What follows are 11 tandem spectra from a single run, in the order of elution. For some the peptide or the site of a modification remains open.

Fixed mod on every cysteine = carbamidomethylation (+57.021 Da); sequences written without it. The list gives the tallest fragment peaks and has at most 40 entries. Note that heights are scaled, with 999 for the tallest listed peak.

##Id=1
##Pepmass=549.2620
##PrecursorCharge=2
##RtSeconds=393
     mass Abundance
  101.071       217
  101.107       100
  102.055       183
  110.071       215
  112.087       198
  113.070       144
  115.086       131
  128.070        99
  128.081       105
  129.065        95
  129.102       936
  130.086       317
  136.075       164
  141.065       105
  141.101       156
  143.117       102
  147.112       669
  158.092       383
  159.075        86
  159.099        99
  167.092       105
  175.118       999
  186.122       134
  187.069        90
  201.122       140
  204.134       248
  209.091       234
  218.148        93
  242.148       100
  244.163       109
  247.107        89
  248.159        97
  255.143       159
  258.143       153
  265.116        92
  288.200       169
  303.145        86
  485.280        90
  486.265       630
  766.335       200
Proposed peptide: no confident match

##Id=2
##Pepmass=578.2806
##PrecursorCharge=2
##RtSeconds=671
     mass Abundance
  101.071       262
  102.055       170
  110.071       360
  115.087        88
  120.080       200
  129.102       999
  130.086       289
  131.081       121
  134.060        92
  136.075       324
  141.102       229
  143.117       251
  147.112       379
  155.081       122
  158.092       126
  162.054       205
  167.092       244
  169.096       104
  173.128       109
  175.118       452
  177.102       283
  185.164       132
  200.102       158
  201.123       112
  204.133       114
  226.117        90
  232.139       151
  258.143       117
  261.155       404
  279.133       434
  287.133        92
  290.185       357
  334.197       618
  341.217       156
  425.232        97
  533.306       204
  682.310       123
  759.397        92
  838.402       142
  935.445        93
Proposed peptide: no confident match

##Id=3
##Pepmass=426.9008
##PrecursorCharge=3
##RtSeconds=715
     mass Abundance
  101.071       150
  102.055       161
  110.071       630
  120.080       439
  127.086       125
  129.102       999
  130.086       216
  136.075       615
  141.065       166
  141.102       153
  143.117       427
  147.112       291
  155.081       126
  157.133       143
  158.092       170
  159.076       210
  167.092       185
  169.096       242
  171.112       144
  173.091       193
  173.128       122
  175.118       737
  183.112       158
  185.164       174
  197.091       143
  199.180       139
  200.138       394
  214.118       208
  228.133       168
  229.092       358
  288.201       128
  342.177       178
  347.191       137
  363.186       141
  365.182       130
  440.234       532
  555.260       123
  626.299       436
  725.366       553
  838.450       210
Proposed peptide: VNNLIVADHQR - 99%
PTMs: none
Theoretical neutral mass: 1277.6840 Da
Precursor error: -2.7 ppm
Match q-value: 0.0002
Identified fragments: Q immonium (101.071); H immonium (110.071); y1-NH3 (158.092); y1 (175.118); b2-NH3 (197.091); b2 (214.118); internal NNL (342.177); y6++ (363.186); y3 (440.234); y4 (555.260); y5 (626.299); y6 (725.366); y7 (838.450)

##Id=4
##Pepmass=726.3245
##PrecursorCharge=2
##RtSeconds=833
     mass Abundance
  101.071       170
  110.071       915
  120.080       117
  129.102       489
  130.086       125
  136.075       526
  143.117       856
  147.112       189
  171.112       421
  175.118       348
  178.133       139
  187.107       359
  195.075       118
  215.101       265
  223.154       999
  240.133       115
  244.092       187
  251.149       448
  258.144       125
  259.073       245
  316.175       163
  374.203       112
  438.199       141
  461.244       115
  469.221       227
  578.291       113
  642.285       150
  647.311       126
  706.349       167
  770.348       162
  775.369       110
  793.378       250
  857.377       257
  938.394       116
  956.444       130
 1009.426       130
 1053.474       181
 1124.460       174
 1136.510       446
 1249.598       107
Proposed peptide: GISSSYSGAGFSGM[+15.9949]K - 99%
PTMs: oxidation on M14
Theoretical neutral mass: 1450.6398 Da
Precursor error: -3.7 ppm
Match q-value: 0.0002
Identified fragments: F immonium (120.080); y1-H2O (129.102); y1-NH3 (130.086); Y immonium (136.075); a2 (143.117); y1 (147.112); b2 (171.112); b3-H2O (240.133); b3 (258.144); y4-CH4SO (374.203); y4 (438.199); y6-CH4SO (578.291); y6 (642.285); y8-CH4SO (706.349); y8 (770.348); y9-CH4SO (793.378); y9 (857.377); y10-CH4SO (956.444)

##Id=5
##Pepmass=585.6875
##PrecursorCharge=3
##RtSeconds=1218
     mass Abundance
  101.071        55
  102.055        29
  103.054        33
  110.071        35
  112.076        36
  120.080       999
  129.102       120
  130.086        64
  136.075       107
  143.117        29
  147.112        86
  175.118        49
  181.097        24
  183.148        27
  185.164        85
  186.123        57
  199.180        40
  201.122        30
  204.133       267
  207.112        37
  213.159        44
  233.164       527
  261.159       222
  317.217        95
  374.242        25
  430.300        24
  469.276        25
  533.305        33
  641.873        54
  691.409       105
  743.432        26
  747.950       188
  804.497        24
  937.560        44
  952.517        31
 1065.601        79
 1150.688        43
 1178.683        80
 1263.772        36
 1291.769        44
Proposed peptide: FLLVTRPAVAEQLIGK - 99%
PTMs: none
Theoretical neutral mass: 1754.0454 Da
Precursor error: -2.7 ppm
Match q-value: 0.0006
Identified fragments: Q immonium (101.071); E immonium (102.055); F immonium (120.080); y1-H2O (129.102); y1-NH3 (130.086); y1 (147.112); internal LV-CO (185.164); y2-H2O (186.123); internal VT (201.122); y2 (204.133); internal LV (213.159); a2 (233.164); b2 (261.159); y3 (317.217); b3 (374.242); y4 (430.300); y12++ (641.873); y13++ (691.409); y14++ (747.950); y15++ (804.497)

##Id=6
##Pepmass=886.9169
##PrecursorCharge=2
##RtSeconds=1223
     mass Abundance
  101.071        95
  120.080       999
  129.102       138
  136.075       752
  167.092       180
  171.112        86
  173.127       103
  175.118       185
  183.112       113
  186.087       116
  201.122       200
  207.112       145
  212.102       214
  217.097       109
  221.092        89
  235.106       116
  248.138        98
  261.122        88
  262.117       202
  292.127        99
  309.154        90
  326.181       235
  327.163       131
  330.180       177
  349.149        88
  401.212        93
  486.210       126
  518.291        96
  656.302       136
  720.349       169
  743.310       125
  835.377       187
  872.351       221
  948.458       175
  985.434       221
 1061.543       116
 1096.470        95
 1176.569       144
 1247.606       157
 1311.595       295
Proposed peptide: AAYGYADLIDSDETLR - 99%
PTMs: none
Theoretical neutral mass: 1771.8265 Da
Precursor error: -4.1 ppm
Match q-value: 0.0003
Identified fragments: Y immonium (136.075); y1 (175.118); internal AYG (292.127); y4 (518.291); y6 (720.349); y7 (835.377); y8 (948.458); y9 (1061.543); y10 (1176.569); y11 (1247.606)

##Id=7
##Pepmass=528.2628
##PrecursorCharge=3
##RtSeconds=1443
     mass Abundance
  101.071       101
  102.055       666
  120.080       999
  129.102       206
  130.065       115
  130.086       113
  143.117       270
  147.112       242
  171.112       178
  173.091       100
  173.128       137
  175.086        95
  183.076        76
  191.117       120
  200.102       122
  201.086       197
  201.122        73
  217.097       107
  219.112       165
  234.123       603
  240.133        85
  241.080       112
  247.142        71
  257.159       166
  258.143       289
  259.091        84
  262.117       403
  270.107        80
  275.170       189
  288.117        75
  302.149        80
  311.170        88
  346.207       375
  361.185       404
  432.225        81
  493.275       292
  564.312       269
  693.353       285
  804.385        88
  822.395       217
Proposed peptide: NFVAESIEEAFAQK - 50%; or NFVAESLEEAFAQK - 50%
Identified fragments for the leading candidate: Q immonium (101.071); E immonium (102.055); F immonium (120.080); y1-H2O (129.102); y1-NH3 (130.086); internal VA-CO (143.117); y1 (147.112); internal VA (171.112); internal AE-CO (173.091); internal SI-CO (173.128); internal AE-H2O (183.076); internal AF-CO (191.117); internal AQ (200.102); internal AE (201.086); internal SI (201.122); internal AF (219.112); a2 (234.123); internal EE-H2O (241.080); y4++ (247.142); y2-H2O (257.159); y2-NH3 (258.143); internal EE (259.091); b2 (262.117); internal AES-H2O (270.107); y2 (275.170); internal AES (288.117); y3 (346.207); b3 (361.185); b4 (432.225); y4 (493.275); y5 (564.312); y6 (693.353); y7-H2O (804.385); y7 (822.395)

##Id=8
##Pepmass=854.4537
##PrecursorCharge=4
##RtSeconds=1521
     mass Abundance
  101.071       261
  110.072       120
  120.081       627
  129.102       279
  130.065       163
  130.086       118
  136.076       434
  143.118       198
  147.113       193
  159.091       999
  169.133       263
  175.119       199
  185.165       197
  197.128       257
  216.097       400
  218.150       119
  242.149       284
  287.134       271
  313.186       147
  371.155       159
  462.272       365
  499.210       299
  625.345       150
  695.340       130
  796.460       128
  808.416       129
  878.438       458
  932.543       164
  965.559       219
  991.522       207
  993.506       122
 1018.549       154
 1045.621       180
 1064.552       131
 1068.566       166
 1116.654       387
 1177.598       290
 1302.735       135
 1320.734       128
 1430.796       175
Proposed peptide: AAVALQGAHLLAWQPSGEQPVIWLSNNTPFAK - 90%
PTMs: none
Theoretical neutral mass: 3413.7884 Da
Precursor error: -0.8 ppm
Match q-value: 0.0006
Identified fragments: Q immonium (101.071); H immonium (110.072); F immonium (120.081); y1-H2O (129.102); y1-NH3 (130.086); y1 (147.113); W immonium (159.091); internal PV-CO (169.133); internal PV (197.128); internal NT (216.097); y2 (218.150); b3 (242.149); b4 (313.186); internal PSGE (371.155); y4 (462.272); y8 (878.438); b10 (932.543); y9 (991.522); b11 (1045.621); b12 (1116.654); y10 (1177.598); b13 (1302.735); b14 (1430.796)

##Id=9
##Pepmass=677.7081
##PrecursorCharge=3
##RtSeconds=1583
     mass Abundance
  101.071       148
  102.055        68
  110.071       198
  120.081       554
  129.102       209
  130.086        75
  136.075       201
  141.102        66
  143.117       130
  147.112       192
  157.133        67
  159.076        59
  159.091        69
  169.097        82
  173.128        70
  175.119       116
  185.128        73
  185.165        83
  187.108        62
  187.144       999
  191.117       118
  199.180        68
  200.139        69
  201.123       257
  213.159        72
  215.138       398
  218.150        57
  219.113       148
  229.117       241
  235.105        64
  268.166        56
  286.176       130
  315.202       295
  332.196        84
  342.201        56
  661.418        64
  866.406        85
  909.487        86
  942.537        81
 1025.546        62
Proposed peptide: TLAFLASTFHYLLTHPAK - 90%
PTMs: none
Theoretical neutral mass: 2030.0989 Da
Precursor error: +1.7 ppm
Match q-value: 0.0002
Identified fragments: H immonium (110.071); F immonium (120.081); y1-H2O (129.102); y1-NH3 (130.086); Y immonium (136.075); internal PA-CO (141.102); y1 (147.112); internal LA-CO (157.133); internal AS (159.076); internal PA (169.097); internal LA (185.128); a2 (187.144); internal AF-CO (191.117); y2-H2O (200.139); y2-NH3 (201.123); b2 (215.138); y2 (218.150); internal AF (219.113); b3-H2O (268.166); b3 (286.176); y3 (315.202); internal LAF (332.196); y8 (942.537)

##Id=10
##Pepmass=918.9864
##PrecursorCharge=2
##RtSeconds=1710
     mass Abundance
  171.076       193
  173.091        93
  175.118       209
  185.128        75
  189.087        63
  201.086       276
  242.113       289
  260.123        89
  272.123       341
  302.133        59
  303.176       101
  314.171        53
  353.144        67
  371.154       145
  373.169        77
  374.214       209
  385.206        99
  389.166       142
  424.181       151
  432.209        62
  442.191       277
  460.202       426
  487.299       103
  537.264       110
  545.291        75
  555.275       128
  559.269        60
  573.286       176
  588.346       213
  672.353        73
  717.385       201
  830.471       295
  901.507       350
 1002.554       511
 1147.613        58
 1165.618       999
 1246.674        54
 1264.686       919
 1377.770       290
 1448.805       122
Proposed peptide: STAEAIVYTALETLAQR - 99%
PTMs: none
Theoretical neutral mass: 1835.9629 Da
Precursor error: -2.5 ppm
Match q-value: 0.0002
Identified fragments: b2-H2O (171.076); internal TA (173.091); y1 (175.118); internal AI (185.128); b2 (189.087); internal AE (201.086); b3-H2O (242.113); b3 (260.123); internal AEA (272.123); internal TAE (302.133); y2 (303.176); internal EAI (314.171); b4-H2O (371.154); internal TAEA (373.169); y3 (374.214); internal AEAI (385.206); b4 (389.166); a5 (432.209); b5-H2O (442.191); b5 (460.202); y4 (487.299); a6 (545.291); b6-H2O (555.275); b6 (573.286); y5 (588.346); b7 (672.353); y6 (717.385); y7 (830.471); y8 (901.507); y9 (1002.554); y10-H2O (1147.613); y10 (1165.618); y11-H2O (1246.674); y11 (1264.686); y12 (1377.770); y13 (1448.805)

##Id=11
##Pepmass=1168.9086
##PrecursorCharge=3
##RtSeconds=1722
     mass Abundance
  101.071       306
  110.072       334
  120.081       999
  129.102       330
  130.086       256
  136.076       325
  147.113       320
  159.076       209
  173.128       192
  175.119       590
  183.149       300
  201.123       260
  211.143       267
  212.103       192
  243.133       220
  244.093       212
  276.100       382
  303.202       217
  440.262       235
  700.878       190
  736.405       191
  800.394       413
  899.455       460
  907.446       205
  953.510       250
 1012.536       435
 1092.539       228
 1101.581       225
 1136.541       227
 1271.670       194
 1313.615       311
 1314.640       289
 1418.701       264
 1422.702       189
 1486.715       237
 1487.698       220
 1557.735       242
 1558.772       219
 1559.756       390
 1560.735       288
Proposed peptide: SLADHYLVIADDFVM[+15.9949]QLAGDTLM[+15.9949]GSLQQHGVK - 90%
PTMs: oxidation on M15 and oxidation on M23
Theoretical neutral mass: 3503.7065 Da
Precursor error: -0.7 ppm
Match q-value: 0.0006
Identified fragments: Q immonium (101.071); H immonium (110.072); F immonium (120.081); y1-H2O (129.102); y1-NH3 (130.086); Y immonium (136.076); y1 (147.113); a2 (173.128); b2 (201.123); internal AGD (244.093); internal M[+15.9949]Q (276.100); y3 (303.202); y4 (440.262); b7 (800.394); b8 (899.455); y9 (953.510); b9 (1012.536); b12 (1313.615); y14 (1486.715); y15 (1557.735); b14 (1559.756)

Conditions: The enzyme used for digestion was trypsin. Instrument: Q Exactive HF, HCD.